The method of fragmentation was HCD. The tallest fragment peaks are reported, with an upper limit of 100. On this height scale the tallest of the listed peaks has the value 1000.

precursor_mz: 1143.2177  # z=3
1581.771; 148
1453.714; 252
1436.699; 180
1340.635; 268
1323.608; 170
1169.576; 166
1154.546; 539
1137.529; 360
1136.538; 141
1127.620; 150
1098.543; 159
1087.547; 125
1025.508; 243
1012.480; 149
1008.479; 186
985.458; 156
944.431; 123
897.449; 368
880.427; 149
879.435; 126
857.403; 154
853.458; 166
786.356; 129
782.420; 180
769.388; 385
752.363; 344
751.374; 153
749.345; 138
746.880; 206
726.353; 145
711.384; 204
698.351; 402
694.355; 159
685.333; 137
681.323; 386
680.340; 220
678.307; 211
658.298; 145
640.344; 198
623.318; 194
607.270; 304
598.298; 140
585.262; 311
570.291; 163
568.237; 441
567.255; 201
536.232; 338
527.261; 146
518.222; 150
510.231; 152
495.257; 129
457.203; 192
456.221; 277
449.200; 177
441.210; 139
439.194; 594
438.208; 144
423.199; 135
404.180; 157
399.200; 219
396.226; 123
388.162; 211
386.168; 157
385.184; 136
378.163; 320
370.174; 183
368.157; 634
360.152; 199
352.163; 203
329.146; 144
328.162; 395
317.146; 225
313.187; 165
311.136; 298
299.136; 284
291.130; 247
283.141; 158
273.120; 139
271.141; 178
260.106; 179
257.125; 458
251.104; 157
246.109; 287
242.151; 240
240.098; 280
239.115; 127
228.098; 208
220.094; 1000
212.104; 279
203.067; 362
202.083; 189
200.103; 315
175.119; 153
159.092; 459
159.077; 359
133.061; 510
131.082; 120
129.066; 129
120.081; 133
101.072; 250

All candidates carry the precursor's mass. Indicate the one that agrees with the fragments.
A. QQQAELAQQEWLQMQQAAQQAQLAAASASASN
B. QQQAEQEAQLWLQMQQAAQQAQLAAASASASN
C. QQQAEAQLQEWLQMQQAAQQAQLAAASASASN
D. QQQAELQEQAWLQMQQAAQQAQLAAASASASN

A, peptide QQQAELAQQEWLQMQQAAQQAQLAAASASASN. Count of matched b and y ions: 21 for A, 17 for B, 19 for C and 18 for D.

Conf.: very strong
Peak identities:
101.072	a1
131.082	internal AS-CO
133.061	y1
159.077	internal AS
159.092	imm W
200.103	internal QA
202.083	y2-H2O
203.067	y2-NH3
220.094	y2
228.098	internal SAS-H2O
239.115	b2-H2O
240.098	b2-NH3
242.151	internal LQ
246.109	internal SAS
257.125	b2
260.106	internal QM
271.141	internal QAA
273.120	y3-H2O
291.130	y3
311.136	internal QAE-H2O
313.187	internal LAQ
317.146	internal ASAS
328.162	internal QQA
329.146	internal QAE
360.152	y4-H2O
368.157	b3-NH3
378.163	y4
385.184	b3
386.168	internal QQE
399.200	internal QQAA
438.208	b4-H2O
439.194	b4-NH3
449.200	y5
456.221	b4
457.203	internal QQAE
518.222	y6-H2O
536.232	y6
567.255	b5-H2O
568.237	b5-NH3
585.262	b5
607.270	y7
678.307	y8
680.340	b6-H2O
681.323	b6-NH3
698.351	b6
749.345	y9
751.374	b7-H2O
752.363	b7-NH3
769.388	b7
879.435	b8-H2O
880.427	b8-NH3
897.449	b8
1008.479	b9-NH3
1025.508	b9
1136.538	b10-H2O
1154.546	b10
1323.608	b11-NH3
1340.635	b11
1453.714	b12
1581.771	b13